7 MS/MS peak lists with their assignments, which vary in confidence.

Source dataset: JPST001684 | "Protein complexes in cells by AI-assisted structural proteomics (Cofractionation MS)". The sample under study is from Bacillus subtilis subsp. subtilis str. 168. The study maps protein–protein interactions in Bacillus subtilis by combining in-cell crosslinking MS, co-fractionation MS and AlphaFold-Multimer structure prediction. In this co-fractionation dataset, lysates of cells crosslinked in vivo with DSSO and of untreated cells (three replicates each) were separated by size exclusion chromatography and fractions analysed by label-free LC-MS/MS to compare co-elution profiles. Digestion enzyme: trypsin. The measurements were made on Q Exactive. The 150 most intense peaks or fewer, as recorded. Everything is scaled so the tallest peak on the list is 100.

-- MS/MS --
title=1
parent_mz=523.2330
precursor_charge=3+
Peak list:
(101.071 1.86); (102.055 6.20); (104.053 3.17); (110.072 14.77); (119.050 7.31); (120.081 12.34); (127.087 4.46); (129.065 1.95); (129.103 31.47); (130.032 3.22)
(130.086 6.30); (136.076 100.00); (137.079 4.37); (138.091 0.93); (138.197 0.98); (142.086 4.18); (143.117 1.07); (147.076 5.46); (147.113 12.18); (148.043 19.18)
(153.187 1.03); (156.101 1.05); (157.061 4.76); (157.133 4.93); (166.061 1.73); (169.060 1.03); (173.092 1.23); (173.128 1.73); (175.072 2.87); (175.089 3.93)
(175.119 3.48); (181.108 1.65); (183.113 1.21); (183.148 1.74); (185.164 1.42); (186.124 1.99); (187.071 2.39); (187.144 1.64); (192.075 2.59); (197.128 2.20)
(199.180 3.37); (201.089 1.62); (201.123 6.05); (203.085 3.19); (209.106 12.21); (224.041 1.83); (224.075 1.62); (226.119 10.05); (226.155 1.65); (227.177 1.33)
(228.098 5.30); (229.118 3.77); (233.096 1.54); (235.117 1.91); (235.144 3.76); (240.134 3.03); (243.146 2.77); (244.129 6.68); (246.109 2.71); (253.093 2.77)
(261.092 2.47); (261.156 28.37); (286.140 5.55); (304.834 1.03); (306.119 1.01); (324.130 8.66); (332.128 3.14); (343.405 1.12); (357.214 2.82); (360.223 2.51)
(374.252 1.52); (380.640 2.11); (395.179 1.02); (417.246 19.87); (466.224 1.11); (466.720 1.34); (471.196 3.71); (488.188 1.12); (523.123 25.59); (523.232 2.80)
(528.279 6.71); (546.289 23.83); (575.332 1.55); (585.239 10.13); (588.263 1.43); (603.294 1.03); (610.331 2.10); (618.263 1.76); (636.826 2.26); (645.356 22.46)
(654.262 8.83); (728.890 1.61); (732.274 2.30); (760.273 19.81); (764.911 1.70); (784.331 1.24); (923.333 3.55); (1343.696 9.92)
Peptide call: AHDFN[+0.9840]C[+71.0371]YVEGVNK
Match probability: 90%
Assignments: [(102.055, "imm(E)"), (110.072, "imm(H)"), (120.081, "imm(F)"), (129.103, "y1-H2O"), (130.086, "y1-NH3"), (136.076, "imm(Y)"), (137.079, "imm(Y) M+1"), (147.113, "y1"), (169.060, "internal EG-H2O"), (181.108, "a2"), (187.071, "internal EG"), (201.123, "internal VE-CO"), (209.106, "b2"), (229.118, "internal VE"), (243.146, "y2-H2O"), (244.129, "y2-NH3"), (253.093, "internal HD"), (261.156, "y2"), (286.140, "internal VEG"), (306.119, "b3-H2O"), (324.130, "b3"), (360.223, "y3"), (380.640, "b6²⁺"), (417.246, "y4"), (471.196, "b4"), (523.232, "prec³⁺"), (528.279, "y5-H2O"), (546.289, "y5"), (645.356, "y6"), (732.274, "a6"), (760.273, "b6"), (923.333, "b7")]

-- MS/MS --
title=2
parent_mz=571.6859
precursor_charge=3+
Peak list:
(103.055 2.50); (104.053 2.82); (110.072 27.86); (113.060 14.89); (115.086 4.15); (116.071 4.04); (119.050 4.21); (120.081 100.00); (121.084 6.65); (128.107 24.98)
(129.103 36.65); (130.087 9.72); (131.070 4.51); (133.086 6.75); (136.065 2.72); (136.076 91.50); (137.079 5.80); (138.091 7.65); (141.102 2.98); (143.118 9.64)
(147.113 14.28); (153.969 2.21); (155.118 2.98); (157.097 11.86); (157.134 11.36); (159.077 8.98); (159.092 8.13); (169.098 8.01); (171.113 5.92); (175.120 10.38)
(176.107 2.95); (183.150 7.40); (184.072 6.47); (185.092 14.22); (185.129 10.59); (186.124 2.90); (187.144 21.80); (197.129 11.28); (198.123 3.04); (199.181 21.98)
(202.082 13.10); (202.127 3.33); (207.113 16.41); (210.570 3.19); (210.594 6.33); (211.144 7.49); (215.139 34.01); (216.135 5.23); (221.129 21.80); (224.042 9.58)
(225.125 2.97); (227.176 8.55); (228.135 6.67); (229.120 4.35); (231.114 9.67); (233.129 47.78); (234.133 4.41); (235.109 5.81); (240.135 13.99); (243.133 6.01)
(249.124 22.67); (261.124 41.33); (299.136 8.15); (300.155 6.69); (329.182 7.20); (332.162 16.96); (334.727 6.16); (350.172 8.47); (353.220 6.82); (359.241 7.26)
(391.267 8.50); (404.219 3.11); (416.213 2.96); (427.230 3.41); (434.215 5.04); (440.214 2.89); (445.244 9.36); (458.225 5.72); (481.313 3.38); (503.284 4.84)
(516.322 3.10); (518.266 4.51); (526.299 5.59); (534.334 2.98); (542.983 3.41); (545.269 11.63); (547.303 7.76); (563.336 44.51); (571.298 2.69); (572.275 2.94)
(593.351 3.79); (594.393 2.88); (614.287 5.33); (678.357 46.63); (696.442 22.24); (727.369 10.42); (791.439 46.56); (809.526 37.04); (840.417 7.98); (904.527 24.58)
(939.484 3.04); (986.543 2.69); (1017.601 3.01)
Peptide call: none found

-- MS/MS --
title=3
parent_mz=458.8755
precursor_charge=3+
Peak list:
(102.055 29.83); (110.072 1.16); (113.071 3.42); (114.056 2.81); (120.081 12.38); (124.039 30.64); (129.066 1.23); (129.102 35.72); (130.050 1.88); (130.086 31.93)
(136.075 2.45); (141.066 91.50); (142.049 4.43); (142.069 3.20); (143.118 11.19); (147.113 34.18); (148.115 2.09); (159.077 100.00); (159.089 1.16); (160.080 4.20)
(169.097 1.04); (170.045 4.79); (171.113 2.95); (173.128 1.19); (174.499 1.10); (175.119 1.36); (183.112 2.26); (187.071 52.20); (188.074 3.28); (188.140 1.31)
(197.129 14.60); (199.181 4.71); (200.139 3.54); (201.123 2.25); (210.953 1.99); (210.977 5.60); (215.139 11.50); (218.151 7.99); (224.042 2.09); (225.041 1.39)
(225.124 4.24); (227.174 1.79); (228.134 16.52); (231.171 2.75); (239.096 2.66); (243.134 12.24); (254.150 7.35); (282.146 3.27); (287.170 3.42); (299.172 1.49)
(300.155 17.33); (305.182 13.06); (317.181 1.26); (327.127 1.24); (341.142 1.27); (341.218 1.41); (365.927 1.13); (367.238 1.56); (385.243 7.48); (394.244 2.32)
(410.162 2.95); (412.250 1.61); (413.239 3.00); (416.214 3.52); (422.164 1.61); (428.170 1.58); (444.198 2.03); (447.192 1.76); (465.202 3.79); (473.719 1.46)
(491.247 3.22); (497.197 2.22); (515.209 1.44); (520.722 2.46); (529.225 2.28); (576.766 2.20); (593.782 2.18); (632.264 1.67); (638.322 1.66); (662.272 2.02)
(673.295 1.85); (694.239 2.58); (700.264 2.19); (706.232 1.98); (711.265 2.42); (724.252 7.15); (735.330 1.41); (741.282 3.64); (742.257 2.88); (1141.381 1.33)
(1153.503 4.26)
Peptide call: GELEGINFGESAK with an aluminium ion in place of three protons (+23.958 Da); the site is not settled
Match probability: 90%
Assignments: [(102.055, "imm(E)"), (120.081, "imm(F)"), (129.102, "y1-H2O"), (130.086, "y1-NH3"), (143.118, "internal GI-CO"), (147.113, "y1"), (148.115, "y1 M+1"), (159.077, "a2"), (160.080, "a2 M+1"), (171.113, "internal GI"), (187.071, "b2"), (188.074, "b2 M+1"), (200.139, "y2-H2O"), (201.123, "y2-NH3"), (215.139, "internal EL-CO"), (218.151, "y2"), (225.124, "internal EL-H2O"), (228.134, "internal IN"), (243.134, "internal EL"), (282.146, "b3-H2O"), (287.170, "y3-H2O"), (300.155, "b3"), (305.182, "y3"), (413.239, "internal LEGI"), (465.202, "y9-NH3²⁺"), (473.719, "y9²⁺"), (497.197, "y5-H2O"), (515.209, "y5"), (529.225, "y10-H2O²⁺"), (662.272, "y6")]

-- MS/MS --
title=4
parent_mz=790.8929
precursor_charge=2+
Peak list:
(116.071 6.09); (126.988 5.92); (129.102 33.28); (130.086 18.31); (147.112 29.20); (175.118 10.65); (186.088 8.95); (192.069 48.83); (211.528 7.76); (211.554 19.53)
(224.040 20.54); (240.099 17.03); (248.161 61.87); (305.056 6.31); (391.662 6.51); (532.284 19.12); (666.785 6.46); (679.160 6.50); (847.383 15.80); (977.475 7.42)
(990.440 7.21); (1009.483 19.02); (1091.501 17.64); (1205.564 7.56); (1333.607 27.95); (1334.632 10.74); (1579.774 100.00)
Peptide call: RLFDEADE[+14.0157]TLETK
Match probability: 85%
Bonds covered: 6 of 12
Assignments: [(129.102, "y1-H2O"), (130.086, "y1-NH3"), (147.112, "y1"), (248.161, "y2"), (532.284, "b4"), (847.383, "b7"), (990.440, "b8"), (1091.501, "b9"), (1333.607, "b11")]

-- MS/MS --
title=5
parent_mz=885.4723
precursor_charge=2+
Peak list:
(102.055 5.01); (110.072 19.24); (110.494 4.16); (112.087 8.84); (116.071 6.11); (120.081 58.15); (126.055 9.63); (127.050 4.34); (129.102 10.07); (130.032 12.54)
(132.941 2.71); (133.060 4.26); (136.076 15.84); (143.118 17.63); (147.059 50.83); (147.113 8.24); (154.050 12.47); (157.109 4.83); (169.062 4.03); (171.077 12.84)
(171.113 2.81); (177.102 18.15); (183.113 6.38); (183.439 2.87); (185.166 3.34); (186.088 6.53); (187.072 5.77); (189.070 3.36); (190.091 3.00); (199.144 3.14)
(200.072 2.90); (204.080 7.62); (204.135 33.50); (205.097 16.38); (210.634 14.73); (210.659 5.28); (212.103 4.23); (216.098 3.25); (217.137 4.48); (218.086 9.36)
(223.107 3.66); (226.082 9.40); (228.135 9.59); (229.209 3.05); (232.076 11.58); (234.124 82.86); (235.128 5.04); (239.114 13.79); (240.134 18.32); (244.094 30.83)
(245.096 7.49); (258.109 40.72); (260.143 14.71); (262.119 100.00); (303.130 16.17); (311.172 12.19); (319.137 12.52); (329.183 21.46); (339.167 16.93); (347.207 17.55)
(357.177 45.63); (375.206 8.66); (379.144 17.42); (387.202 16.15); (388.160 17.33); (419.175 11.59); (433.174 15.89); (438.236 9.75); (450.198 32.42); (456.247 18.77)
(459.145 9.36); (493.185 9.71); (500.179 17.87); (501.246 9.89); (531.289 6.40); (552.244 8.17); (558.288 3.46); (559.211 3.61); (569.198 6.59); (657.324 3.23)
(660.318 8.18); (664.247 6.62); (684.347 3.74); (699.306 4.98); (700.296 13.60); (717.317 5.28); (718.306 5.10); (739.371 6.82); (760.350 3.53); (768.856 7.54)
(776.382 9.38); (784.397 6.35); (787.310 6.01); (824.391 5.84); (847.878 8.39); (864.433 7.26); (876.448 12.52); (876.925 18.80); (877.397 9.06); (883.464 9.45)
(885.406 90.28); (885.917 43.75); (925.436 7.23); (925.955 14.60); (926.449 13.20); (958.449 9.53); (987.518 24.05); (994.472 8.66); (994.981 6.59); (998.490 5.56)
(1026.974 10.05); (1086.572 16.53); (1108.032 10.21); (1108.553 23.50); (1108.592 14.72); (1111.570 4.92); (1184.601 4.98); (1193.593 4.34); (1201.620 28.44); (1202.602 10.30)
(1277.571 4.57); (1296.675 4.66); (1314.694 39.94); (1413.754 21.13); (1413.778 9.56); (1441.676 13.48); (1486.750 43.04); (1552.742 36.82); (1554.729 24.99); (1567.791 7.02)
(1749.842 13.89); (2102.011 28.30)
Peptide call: EGAVVIDVGVNRLEN[+0.9840]GK
Match probability: 75%
Alternative assignments: EGAVVIDVGVN[+0.9840]RLENGK (20%)
Assignments (first sequence): [(102.055, "a1"), (112.087, "imm(R-NH3)"), (129.102, "y1-H2O"), (147.113, "y1"), (169.062, "b2-H2O"), (187.072, "b2"), (204.135, "y2"), (258.109, "b3"), (329.183, "a4"), (339.167, "b4-H2O"), (357.177, "b4"), (438.236, "b5-H2O"), (456.247, "b5"), (684.347, "b7"), (987.518, "y9"), (1184.601, "y11-NH3"), (1201.620, "y11"), (1296.675, "y12-H2O"), (1314.694, "y12"), (1413.778, "y13")]

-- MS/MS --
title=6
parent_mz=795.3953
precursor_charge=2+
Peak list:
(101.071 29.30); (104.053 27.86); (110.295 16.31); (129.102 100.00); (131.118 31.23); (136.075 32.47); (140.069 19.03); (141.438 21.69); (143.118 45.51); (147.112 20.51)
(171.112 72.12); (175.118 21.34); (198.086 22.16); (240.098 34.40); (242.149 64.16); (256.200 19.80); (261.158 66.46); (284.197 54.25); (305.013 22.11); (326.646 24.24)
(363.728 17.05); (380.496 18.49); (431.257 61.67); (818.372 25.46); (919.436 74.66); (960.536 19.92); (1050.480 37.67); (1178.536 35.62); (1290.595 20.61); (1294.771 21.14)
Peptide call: not identified

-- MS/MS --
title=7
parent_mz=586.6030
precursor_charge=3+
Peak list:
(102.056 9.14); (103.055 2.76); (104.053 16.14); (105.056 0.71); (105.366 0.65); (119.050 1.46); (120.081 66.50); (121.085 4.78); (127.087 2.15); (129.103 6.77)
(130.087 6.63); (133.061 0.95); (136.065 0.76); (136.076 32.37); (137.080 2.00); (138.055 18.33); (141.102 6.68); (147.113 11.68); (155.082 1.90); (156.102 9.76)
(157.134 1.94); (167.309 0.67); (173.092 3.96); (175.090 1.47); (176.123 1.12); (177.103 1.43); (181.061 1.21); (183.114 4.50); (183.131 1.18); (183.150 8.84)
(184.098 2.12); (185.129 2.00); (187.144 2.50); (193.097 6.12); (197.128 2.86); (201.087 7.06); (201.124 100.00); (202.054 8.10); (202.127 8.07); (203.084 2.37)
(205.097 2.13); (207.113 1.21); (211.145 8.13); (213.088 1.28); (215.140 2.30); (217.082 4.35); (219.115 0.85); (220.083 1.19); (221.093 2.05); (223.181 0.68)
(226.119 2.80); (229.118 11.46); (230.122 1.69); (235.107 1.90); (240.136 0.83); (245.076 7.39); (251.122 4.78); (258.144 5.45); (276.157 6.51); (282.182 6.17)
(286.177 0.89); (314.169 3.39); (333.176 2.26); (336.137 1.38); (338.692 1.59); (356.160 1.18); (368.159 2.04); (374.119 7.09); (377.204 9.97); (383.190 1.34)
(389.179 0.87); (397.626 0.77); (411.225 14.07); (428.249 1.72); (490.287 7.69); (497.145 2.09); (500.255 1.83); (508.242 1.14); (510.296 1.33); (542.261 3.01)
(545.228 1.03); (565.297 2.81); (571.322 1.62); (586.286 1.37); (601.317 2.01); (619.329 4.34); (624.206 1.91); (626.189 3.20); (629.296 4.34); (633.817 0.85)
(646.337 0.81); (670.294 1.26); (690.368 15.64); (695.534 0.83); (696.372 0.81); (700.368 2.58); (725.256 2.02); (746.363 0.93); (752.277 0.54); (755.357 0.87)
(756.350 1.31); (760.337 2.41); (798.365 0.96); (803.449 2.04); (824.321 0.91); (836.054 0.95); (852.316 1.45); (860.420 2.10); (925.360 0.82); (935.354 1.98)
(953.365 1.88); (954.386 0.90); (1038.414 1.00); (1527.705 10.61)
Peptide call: DIDEEVETLAELTEK + an aluminium ion in place of three protons (+23.958 Da) (site open)
Match probability: 90%
Assignments: [(102.056, "imm(E)"), (129.103, "y1-H2O"), (130.087, "y1-NH3"), (147.113, "y1"), (201.124, "a2"), (202.127, "a2 M+1"), (229.118, "b2"), (230.122, "b2 M+1"), (258.144, "y2-H2O"), (276.157, "y2"), (286.177, "internal TLA"), (314.169, "internal LAE"), (377.204, "y3"), (490.287, "y4"), (497.145, "b4"), (601.317, "y5-H2O"), (619.329, "y5"), (626.189, "b5"), (690.368, "y6"), (725.256, "b6"), (803.449, "y7")]